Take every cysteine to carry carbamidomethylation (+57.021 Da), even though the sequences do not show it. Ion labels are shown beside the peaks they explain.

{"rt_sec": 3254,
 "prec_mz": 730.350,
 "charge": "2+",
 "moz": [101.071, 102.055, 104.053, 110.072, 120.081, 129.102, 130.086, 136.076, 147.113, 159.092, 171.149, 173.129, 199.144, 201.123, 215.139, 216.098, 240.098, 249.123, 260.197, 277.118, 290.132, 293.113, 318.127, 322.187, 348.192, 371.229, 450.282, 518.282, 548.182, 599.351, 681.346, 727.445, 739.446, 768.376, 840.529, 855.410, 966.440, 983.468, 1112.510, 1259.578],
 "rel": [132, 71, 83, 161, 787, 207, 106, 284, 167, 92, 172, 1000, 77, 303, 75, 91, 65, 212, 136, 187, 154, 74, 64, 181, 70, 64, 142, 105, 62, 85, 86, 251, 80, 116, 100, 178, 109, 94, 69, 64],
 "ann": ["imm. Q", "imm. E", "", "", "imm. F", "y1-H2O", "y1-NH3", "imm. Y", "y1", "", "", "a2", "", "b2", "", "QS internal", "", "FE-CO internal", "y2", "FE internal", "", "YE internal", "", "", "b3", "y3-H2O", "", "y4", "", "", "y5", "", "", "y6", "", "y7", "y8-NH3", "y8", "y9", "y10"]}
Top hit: SIFEQSSYEELK
Chance of being right: 99%
Modifications: none
Molecular formula: C65H98N14O24
Matched intensity: 72%
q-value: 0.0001
Species: Mus musculus
Residues whose order the peaks leave open: S1-I2

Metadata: The biological material was derived from Mus musculus. Sample details: fraction: SAX fraction pH 3. Enzyme used for proteolysis: trypsin. Fragmentation method: HCD.